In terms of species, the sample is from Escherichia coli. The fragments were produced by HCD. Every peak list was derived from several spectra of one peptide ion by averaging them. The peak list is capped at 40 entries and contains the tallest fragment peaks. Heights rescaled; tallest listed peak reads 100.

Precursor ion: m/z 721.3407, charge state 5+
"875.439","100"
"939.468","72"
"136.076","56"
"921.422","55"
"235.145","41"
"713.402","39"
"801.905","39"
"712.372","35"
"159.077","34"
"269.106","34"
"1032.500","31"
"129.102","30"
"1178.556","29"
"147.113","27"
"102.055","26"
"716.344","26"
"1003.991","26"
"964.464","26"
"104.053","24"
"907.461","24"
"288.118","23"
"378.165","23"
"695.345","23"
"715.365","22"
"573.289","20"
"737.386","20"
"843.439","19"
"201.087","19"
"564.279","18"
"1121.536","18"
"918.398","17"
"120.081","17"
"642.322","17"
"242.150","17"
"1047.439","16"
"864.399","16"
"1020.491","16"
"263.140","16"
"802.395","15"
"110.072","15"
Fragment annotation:
| m/z | ion |
|---|---|
| 147.113 | y1 |
| 642.322 | y6 |
| 918.398 | y8 |
| 1047.439 | y9 |
| 1020.491 | y27+++ |
| 269.106 | b2 |
| 129.102 | y1-H2O |
| 102.055 | immonium E |
| 104.053 | immonium M |
| 110.072 | immonium H |
| 120.081 | immonium F |
ID: MHQFDKVEMVQIVRPEDSMAALEEM[+15.9949]TGHAEK
Estimated confidence: 0.55
Alternative assignments: something else 0.45